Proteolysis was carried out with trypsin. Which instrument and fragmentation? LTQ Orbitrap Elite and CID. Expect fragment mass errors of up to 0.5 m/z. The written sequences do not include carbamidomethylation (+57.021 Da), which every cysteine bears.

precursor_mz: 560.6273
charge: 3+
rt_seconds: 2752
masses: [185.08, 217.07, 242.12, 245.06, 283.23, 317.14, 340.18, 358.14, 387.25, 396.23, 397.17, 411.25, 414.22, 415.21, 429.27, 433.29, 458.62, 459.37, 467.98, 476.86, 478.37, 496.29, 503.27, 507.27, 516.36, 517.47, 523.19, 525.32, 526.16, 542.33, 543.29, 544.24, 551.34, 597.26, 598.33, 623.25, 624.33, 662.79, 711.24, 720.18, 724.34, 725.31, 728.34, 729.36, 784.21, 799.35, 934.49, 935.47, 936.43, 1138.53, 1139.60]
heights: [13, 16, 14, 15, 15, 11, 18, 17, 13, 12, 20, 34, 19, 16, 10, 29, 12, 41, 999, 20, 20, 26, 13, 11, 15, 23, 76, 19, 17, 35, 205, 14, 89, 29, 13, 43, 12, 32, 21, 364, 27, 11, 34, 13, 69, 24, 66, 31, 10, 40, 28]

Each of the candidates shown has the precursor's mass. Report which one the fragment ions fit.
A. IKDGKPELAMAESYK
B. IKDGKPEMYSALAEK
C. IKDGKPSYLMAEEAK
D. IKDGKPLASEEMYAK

Best fit: A
Matched b and y ion counts: 13 for A, 7 for B, 8 for C and 8 for D.

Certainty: very strong
Annotated peaks: 597.26: y5, 728.34: y6, 799.35: y7, 1138.53: y10, 662.79: y12²⁺, 720.18: y13²⁺, 784.21: y14²⁺, 934.49: b9-H2O, 467.98: b9-H2O²⁺, 598.33: y5 13C, 729.36: y6 13C, 1139.60: y10 13C